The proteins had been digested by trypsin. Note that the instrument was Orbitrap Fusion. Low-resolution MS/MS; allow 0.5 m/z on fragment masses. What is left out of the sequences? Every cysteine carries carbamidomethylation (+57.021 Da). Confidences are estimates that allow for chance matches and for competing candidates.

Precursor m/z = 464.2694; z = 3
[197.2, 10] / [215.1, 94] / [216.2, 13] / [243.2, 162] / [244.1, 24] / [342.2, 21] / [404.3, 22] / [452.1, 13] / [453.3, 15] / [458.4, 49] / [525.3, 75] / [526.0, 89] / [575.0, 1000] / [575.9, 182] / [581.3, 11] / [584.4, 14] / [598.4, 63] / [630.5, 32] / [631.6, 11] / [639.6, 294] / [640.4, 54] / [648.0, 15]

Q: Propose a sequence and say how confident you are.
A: IEVLELLEHAPK
Confidence: very strong

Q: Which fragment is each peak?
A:
215.1  a2
243.2  b2
342.2  b3
404.3  y7^2+
458.4  p-18^3+
525.3  y9^2+
575.0  y10^2+
581.3  y5
630.5  y11-18^2+
639.6  y11^2+

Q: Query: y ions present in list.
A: y5, y7, y9, y10 and y11.